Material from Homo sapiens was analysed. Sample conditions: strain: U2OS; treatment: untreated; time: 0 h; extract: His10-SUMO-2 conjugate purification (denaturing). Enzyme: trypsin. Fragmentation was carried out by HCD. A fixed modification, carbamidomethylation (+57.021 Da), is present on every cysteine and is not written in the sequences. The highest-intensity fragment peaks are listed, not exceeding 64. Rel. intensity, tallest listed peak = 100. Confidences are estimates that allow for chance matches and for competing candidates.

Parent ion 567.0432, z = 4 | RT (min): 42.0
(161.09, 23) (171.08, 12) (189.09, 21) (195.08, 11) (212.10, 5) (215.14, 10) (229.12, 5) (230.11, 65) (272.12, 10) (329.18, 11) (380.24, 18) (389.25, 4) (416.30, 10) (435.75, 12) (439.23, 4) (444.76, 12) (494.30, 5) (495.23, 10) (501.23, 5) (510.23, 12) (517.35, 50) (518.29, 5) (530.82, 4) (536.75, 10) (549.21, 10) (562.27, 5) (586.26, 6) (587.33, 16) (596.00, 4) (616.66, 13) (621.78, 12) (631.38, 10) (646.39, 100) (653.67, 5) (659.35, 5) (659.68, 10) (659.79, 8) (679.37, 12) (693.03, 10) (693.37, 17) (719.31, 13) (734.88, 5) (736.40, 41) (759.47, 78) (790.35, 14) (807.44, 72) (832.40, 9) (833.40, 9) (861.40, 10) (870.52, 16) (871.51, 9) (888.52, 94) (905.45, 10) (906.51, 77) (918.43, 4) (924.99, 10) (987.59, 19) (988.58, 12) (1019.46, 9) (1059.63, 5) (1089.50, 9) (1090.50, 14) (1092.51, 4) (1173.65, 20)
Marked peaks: 416.30: y3, 517.35: y4, 646.39: y5, 759.47: y6, 380.24: y6(2+), 888.52: y7, 444.76: y7(2+), 987.59: y8, 494.30: y8(2+), 1173.65: y10, 587.33: y10(2+), 616.66: y16(3+), 659.35: y17(3+), 693.03: y18(3+), 189.09: b2, 1092.51: b10, 435.75: y7-18(2+), 171.08: b2-18, 272.12: b3-18, 161.09: a2, 212.10: internal TQ-18, 215.14: internal TL, 229.12: internal VE, 230.11: internal TQ, 693.37: y18(3+) isotope
Leading candidate: STTQANRM(+15.99)SVDAVEIETLRK (confident)
PTMs: oxidation on M8; Chemical formula: C92H161N29O35S; Monoisotopic mass: 2264.1431 Da; Precursor mass error: +0.3 ppm; Backbone bonds with an ion: 10 of 19; Source protein: General transcription factor II-I (GTF2I, P78347); Protein positions: 95-114; Taxon: Homo sapiens; Observed mass: 2264.144 Da